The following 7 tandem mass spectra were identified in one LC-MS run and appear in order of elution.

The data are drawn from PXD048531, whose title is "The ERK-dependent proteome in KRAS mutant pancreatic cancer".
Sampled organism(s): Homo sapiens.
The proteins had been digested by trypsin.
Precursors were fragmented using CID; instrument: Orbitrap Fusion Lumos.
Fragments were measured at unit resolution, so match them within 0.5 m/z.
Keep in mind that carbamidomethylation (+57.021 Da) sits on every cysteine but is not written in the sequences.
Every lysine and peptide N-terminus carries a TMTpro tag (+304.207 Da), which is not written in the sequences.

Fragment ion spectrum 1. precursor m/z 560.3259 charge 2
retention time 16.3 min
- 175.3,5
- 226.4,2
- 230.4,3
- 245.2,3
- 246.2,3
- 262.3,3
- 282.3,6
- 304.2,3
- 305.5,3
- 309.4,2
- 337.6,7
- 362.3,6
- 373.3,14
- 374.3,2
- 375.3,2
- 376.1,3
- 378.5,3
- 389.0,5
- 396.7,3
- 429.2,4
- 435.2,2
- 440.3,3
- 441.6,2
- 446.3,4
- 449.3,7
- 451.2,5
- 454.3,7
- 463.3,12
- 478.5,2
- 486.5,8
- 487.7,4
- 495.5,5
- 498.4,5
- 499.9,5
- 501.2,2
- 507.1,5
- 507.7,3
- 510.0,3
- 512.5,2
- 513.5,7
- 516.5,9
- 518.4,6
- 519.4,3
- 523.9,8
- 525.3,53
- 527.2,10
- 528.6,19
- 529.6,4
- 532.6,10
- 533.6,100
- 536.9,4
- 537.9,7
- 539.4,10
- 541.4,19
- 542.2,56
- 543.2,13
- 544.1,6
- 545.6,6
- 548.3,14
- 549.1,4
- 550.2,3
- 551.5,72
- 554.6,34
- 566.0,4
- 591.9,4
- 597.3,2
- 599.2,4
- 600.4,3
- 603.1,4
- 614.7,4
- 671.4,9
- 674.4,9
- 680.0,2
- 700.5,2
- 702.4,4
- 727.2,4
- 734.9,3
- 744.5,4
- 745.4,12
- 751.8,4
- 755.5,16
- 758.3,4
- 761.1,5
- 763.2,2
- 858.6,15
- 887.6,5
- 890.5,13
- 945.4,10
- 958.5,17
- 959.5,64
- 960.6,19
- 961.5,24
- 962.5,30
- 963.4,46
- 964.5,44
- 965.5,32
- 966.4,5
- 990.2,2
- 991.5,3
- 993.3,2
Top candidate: GSPQAISR - 90%
Backbone bonds with an ion: 6 of 7 | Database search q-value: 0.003 | Protein: Protein ELYS (AHCTF1, Q8WYP5)
Matched peaks: y2-NH3+ = 245.2 | y2+ = 262.3 | b1+ = 362.3 | y3+ = 375.3 | y4+ = 446.3 | b2+ = 449.3 | a3+ = 518.4 | p-H2O++ = 551.5 | y6+ = 671.4 | b4+ = 674.4 | b5+ = 745.4 | b6+ = 858.6 | b7+ = 945.4

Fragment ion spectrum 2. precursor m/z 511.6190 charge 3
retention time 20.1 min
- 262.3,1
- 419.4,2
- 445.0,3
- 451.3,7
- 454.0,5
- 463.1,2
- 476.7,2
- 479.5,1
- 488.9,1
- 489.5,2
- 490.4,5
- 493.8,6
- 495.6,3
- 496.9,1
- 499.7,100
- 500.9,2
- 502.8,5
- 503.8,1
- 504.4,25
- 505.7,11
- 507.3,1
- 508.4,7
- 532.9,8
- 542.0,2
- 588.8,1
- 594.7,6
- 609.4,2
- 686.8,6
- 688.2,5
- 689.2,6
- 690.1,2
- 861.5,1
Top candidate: SESAASSTGK - 90%
Backbone bonds with an ion: 3 of 9 | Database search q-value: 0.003 | Protein: Telomeric repeat-binding factor 2 (TERF2, Q15554)
Matched peaks: y1+ = 451.3 | b7-H2O++ = 454.0 | y2-H2O+ = 490.4 | b8-H2O++ = 504.4 | y2+ = 508.4 | b9-H2O++ = 532.9 | y3+ = 609.4

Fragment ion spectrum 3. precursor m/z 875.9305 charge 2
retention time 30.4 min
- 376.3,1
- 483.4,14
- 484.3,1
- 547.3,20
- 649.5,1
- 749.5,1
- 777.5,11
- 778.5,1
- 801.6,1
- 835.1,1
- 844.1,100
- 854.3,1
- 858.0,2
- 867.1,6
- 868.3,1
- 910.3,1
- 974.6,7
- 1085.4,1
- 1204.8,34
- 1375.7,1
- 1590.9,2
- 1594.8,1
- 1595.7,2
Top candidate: ACLQPSQDPQM(+15.99)R - 90%
Backbone bonds with an ion: 3 of 11 | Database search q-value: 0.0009 | Protein: Dynein axonemal assembly factor 5 (DNAAF5, Q86Y56)
Matched peaks: b1+ = 376.3 | y4+ = 547.3 | b4+ = 777.5 | b4+ isotope = 778.5 | p-H2O++ = 867.1 | y8+ = 974.6 | b8+ = 1204.8

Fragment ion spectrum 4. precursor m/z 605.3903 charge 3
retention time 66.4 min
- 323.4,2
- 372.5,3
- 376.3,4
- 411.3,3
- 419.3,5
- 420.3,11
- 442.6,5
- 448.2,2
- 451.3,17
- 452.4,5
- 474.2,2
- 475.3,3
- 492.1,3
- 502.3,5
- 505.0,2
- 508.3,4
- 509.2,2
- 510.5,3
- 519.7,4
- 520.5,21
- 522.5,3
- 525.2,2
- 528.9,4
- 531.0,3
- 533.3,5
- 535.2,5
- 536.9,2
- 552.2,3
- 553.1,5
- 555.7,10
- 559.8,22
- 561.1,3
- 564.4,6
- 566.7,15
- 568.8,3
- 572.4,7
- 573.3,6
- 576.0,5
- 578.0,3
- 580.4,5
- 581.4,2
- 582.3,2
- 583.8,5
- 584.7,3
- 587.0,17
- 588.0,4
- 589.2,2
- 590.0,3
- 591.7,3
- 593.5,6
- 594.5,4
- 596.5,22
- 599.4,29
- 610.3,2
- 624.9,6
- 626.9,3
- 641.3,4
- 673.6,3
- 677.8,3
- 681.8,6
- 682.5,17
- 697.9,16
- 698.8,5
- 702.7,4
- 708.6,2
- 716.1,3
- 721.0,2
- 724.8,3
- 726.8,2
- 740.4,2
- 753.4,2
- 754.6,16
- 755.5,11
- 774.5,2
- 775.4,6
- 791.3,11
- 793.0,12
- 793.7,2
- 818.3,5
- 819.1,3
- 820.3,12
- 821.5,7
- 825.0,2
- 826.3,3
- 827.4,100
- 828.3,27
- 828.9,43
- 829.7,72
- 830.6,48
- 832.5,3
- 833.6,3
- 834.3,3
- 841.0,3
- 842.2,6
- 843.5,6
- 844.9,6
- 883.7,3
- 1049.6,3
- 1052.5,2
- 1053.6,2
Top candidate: DILEGVKK - 90%
Backbone bonds with an ion: 5 of 7 | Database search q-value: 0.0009 | Protein: Mitochondrial mRNA pseudouridine synthase RPUSD3 (RPUSD3, Q6P087)
Matched peaks: b1+ = 420.3 | y1+ = 451.3 | y1+ isotope = 452.4 | y4++ = 520.5 | b2+ = 533.3 | p-H2O+++ = 599.4 | b7++ = 682.5 | y7++ = 697.9 | b4+ = 775.4 | b5+ = 832.5

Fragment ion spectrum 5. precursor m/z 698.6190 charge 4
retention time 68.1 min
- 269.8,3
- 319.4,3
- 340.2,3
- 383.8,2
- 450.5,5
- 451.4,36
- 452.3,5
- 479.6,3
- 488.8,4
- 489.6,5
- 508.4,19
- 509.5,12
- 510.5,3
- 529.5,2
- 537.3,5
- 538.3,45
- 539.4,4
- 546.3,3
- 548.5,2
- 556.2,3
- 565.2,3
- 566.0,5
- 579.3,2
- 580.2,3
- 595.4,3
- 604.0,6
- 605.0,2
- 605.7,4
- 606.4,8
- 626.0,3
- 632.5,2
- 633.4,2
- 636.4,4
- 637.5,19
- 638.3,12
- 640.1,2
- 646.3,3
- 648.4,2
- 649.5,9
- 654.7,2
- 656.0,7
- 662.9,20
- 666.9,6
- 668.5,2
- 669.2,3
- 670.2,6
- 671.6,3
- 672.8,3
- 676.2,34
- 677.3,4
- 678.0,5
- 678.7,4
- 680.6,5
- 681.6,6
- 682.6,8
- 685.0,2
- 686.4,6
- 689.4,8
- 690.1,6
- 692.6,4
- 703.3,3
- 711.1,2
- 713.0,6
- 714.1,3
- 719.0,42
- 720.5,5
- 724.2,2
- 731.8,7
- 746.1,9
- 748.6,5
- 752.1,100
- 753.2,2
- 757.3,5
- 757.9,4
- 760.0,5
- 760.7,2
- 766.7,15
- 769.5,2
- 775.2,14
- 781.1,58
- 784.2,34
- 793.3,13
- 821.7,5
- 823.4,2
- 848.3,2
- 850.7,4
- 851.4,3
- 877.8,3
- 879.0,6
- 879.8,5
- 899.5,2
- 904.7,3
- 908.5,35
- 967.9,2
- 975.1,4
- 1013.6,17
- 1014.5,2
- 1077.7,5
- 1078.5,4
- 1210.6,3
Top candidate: DNWSSSDGKDDPIEVSK - 99%
Backbone bonds with an ion: 7 of 16 | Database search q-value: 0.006 | Protein: Nuclear pore complex protein Nup133 (NUP133, Q8WUM0)
Matched peaks: y1+ = 451.4 | y1+ isotope = 452.3 | y2+ = 538.3 | y2+ isotope = 539.4 | y3+ = 637.5 | b3+ = 720.5 | y4+ = 766.7 | b9++ = 793.3 | b11++ = 908.5 | b13++ = 1013.6

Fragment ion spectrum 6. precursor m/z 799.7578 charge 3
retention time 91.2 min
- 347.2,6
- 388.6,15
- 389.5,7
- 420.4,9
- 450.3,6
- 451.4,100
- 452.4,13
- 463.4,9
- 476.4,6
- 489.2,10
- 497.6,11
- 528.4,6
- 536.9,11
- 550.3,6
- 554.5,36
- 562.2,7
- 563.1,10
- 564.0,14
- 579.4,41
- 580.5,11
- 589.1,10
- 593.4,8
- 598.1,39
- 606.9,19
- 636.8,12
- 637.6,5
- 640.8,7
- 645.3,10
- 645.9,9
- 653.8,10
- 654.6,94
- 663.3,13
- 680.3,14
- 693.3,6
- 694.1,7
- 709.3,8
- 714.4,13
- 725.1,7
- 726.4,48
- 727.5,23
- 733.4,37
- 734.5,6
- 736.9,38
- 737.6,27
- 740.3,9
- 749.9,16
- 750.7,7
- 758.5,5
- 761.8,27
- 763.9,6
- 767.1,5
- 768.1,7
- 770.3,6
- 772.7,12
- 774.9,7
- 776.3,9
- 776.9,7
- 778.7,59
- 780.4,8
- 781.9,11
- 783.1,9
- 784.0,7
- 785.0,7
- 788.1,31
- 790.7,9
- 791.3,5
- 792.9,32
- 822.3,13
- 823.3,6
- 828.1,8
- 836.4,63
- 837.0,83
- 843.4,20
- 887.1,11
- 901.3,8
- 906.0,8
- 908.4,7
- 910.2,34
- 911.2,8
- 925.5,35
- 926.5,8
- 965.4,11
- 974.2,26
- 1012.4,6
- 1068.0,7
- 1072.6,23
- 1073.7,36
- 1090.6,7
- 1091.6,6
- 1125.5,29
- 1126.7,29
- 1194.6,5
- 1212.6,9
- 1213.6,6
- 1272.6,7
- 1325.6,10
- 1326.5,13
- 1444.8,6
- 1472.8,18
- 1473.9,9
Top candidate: DPYSGSTISLFQAM(+15.99)QK - 99%
Backbone bonds with an ion: 10 of 15 | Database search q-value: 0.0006 | Protein: Plectin (PLEC, Q15149)
Matched peaks: b1+ = 420.4 | y1+ = 451.4 | y1+ isotope = 452.4 | y5++ = 463.4 | y6++ = 536.9 | b8-H2O++ = 554.5 | y2+ = 579.4 | y2+ isotope = 580.5 | y7++ = 593.4 | b9++ = 606.9 | y8++ = 636.8 | b10-H2O++ = 654.6 | b10++ = 663.3 | b3+ = 680.3 | y9++ = 693.3 | y3+ = 726.4 | y3+ isotope = 727.5 | b11++ = 736.9 | b13++ = 836.4 | y5-NH3+ = 908.4 | b14++ = 910.2 | y5+ = 925.5 | y5+ isotope = 926.5 | b15++ = 974.2 | b7+ = 1012.4 | y6+ = 1072.6 | b8+ = 1125.5 | b9-H2O+ = 1194.6 | b9+ = 1212.6 | b9+ isotope = 1213.6 | y8+ = 1272.6 | b10+ = 1325.6 | b11+ = 1472.8 | b11+ isotope = 1473.9

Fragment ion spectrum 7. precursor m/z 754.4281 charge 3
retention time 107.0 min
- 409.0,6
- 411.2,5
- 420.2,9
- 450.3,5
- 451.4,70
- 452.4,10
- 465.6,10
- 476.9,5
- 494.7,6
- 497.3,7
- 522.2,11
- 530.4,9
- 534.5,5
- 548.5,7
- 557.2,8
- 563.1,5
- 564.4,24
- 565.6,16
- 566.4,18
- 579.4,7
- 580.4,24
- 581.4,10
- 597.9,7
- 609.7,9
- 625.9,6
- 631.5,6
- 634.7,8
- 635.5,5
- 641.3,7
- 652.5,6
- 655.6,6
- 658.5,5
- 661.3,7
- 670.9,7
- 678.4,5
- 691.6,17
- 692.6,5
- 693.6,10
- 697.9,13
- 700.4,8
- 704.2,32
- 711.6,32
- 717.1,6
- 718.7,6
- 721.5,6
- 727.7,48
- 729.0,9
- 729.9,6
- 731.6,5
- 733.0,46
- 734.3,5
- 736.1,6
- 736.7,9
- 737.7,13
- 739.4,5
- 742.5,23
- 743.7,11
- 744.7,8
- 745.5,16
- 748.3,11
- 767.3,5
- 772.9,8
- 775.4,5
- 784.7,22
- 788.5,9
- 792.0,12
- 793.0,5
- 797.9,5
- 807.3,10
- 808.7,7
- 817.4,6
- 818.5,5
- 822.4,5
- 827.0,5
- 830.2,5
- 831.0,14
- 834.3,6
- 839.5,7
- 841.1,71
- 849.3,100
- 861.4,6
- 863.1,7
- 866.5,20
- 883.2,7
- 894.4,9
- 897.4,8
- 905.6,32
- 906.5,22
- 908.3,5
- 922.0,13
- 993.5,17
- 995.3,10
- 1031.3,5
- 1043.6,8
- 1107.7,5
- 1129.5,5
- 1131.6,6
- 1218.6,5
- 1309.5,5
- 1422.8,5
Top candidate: LELSFVNSDLQM(+15.99)LK - 99%
Backbone bonds with an ion: 7 of 13 | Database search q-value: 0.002 | Protein: Rhophilin-2 (RHPN2, Q8IUC4)
Matched peaks: y4++ = 420.2 | y1+ = 451.4 | y1+ isotope = 452.4 | y2+ = 564.4 | y3+ = 711.6 | y4+ = 839.5 | b12++ = 849.3 | a5+ = 866.5 | b5+ = 894.4 | b6+ = 993.5 | b7+ = 1107.7 | b10+ = 1422.8